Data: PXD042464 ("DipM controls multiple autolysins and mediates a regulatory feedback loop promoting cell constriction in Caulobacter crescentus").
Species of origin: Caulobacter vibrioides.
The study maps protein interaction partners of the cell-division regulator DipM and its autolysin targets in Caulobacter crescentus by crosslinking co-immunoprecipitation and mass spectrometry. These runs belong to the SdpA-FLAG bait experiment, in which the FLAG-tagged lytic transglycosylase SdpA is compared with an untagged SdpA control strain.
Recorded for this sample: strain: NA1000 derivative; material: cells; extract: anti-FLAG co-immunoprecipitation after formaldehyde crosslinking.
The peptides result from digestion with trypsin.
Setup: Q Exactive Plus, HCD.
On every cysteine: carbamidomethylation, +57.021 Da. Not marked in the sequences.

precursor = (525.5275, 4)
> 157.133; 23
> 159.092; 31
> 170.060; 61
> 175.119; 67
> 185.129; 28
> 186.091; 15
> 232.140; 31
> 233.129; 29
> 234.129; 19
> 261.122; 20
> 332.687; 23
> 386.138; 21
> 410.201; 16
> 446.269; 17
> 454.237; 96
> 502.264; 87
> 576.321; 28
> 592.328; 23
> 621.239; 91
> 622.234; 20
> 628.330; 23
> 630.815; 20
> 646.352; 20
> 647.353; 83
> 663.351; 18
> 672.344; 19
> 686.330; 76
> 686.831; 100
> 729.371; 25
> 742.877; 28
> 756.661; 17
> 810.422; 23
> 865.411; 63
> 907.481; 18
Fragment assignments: 175.119 -> y1; 502.264 -> y4; 628.330 -> b6; 686.330 -> b13++; 742.877 -> b14++; 686.831 -> b13++ isotope
Peptide candidates:
- AREIASDDRTGAQLLETPR (90%)
PTMs: none
Chemical formula: C86H147N29O32
Monoisotopic mass: 2098.0767 Da
Error: +2.0 ppm
Explained intensity: 30%
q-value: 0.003
Organism: Caulobacter vibrioides